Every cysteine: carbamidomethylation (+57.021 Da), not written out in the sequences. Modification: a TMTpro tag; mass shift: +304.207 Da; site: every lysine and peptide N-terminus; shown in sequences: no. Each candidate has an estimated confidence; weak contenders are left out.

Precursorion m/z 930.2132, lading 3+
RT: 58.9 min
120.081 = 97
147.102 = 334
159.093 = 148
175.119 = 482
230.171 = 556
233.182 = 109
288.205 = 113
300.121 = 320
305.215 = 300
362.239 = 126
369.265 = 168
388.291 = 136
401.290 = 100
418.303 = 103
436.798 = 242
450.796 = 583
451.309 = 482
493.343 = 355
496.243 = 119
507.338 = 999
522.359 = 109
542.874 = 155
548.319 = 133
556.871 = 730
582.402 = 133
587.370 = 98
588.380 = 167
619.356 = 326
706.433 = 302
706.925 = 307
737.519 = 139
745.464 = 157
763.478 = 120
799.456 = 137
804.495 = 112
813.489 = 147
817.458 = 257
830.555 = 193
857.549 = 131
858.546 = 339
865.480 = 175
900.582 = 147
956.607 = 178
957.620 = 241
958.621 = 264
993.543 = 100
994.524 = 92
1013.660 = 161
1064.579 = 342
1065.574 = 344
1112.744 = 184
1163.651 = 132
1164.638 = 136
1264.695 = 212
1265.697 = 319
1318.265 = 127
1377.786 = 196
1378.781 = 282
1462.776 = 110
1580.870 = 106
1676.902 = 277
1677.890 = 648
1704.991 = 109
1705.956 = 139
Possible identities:
1) KYLVPSDITVAQFMWIIR	near certain
Mods: only the fixed ones | Elemental formula: C120[13C]14H212N26[15N]4O31S | Calculated mass: 2787.6007 Da | Intensity explained: 51% | Cleavages seen: 14 of 17 | Species: Mus musculus | Precursor neutral mass: 2787.618 Da
Marked peaks:
120.081 = 97 <F immonium>
147.102 = 334 <?>
159.093 = 148 <W immonium>
175.119 = 482 <y1>
230.171 = 556 <?>
233.182 = 109 <?>
288.205 = 113 <y2>
300.121 = 320 <PSD internal>
305.215 = 300 <tag ion>
362.239 = 126 <?>
369.265 = 168 <b1 2+>
388.291 = 136 <?>
401.290 = 100 <y3>
418.303 = 103 <?>
436.798 = 242 <?>
450.796 = 583 <b2 2+>
451.309 = 482 <?>
493.343 = 355 <?>
496.243 = 119 <?>
507.338 = 999 <b3 2+>
522.359 = 109 <?>
542.874 = 155 <?>
548.319 = 133 <?>
556.871 = 730 <b4 2+>
582.402 = 133 <?>
587.370 = 98 <y4>
588.380 = 167 <?>
619.356 = 326 <?>
706.433 = 302 <b7 2+>
706.925 = 307 <?>
737.519 = 139 <b1>
745.464 = 157 <?>
763.478 = 120 <?>
799.456 = 137 <?>
804.495 = 112 <b9-H2O 2+>
813.489 = 147 <b9 2+>
817.458 = 257 <?>
830.555 = 193 <?>
857.549 = 131 <?>
858.546 = 339 <?>
865.480 = 175 <y6>
900.582 = 147 <b2>
956.607 = 178 <?>
957.620 = 241 <?>
958.621 = 264 <?>
993.543 = 100 <y7>
994.524 = 92 <?>
1013.660 = 161 <b3>
1064.579 = 342 <y8>
1065.574 = 344 <y8 iso1>
1112.744 = 184 <b4>
1163.651 = 132 <y9>
1164.638 = 136 <?>
1264.695 = 212 <y10>
1265.697 = 319 <y10 iso1>
1318.265 = 127 <?>
1377.786 = 196 <y11>
1378.781 = 282 <y11 iso1>
1462.776 = 110 <?>
1580.870 = 106 <?>
1676.902 = 277 <y14>
1677.890 = 648 <?>
1704.991 = 109 <?>
1705.956 = 139 <?>

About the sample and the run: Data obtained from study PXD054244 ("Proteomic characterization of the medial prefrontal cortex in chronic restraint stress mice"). The material is from Mus musculus. Sample details: material: medial prefrontal cortex. Digestion enzyme: trypsin. Instrument | Orbitrap Fusion Lumos.